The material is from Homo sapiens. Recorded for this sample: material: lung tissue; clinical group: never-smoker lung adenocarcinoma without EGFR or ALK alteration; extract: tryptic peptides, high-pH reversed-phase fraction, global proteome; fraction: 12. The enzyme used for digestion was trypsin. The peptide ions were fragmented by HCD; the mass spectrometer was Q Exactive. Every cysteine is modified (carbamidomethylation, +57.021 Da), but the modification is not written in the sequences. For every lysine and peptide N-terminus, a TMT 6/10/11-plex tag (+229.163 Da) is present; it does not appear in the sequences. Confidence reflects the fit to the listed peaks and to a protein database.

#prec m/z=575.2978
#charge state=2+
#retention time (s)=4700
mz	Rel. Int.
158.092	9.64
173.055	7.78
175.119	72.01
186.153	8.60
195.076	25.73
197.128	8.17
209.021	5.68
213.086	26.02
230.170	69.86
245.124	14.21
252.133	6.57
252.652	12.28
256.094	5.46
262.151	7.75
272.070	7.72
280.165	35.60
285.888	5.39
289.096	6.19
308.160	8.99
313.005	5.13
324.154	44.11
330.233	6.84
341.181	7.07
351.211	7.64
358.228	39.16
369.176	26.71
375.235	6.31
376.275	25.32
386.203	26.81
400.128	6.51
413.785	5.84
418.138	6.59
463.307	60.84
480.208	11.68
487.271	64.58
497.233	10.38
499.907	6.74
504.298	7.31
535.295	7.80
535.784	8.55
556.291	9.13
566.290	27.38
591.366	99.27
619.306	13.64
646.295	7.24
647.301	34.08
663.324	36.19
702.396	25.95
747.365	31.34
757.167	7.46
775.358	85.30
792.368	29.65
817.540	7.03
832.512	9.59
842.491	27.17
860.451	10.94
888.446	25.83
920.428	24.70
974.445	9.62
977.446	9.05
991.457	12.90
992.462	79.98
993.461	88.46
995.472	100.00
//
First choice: QECQLSR
Chance of being right: 0.99
Not ruled out: -
Mods: only the fixed ones
Chemical formula: C43[13C]4H81N14[15N]O16S
Monoisotopic mass: 1148.5811 Da
Error: -0.0 ppm
Explained intensity: 39%
Order taken from the database: none
Ion assignments:
158.092 → y1-NH3
175.119 → y1
230.170 → cleaved tag
245.124 → y2-NH3
262.151 → y2
330.233 → a1
358.228 → b1
375.235 → y3
400.128 → ECQ-H2O internal
418.138 → ECQ internal
487.271 → b2
566.290 → parent-H2O^2+
619.306 → a3
646.295 → y5-NH3
647.301 → b3
663.324 → y5
747.365 → a4
775.358 → b4
792.368 → y6
860.451 → a5
888.446 → b5